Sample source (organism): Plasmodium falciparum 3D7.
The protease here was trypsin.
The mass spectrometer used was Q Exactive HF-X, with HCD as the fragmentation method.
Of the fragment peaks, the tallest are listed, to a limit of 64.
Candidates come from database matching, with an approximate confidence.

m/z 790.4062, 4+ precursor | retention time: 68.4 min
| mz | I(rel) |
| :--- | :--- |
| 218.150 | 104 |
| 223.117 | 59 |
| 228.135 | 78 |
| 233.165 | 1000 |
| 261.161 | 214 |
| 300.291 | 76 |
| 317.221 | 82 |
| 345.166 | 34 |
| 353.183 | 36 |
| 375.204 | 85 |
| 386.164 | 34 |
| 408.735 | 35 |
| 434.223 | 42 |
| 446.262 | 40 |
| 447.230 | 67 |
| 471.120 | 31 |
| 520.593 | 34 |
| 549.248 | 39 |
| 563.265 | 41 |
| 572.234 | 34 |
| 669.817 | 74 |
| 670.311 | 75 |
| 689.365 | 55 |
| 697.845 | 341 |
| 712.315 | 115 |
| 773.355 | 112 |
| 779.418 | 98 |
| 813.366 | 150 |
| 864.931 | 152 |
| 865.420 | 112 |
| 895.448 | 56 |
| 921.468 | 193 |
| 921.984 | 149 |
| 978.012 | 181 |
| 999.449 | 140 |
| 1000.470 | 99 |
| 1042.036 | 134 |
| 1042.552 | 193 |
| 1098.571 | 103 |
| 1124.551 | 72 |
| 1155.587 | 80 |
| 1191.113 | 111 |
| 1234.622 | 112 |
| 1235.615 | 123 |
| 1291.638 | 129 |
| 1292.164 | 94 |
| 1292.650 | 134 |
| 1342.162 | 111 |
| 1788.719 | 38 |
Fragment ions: 218.15 -> y(2) +AK | 317.22 -> y(3) +V | 446.26 -> y(4) +E | 1124.55 -> y(9) | 864.93 -> y(14)^2 | 921.47 -> y(15)^2 +I | 978.01 -> y(16)^2 +L | 1042.04 -> y(17)^2 +Q | 1098.57 -> y(18)^2 +L | 1155.59 -> y(19)^2 +N | 1191.11 -> y(20)^2 +A | 1234.62 -> y(21)^2 +S | 1291.64 -> y(22)^2 +N | 1342.16 -> y(23)^2 +T | 261.16 -> b(2) +FI | 375.20 -> b(3) +N | 233.17 -> a(2) | 228.14 -> int IN
Match: FINTTNSANLQLIGDRLYKEEEYEVAK
Estimated confidence: 0.99
Other possibilities: none found
Molecular formula: C140H220N36O47 | Precursor mass error: +0.8 ppm | Matched intensity: 52% | Cleavages seen: 16 of 26 | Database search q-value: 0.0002 | Observed mass: 3157.596 Da | Order not fixed by the main ion series: F1-I2, G14-Y18, K19-Y23, A26-K27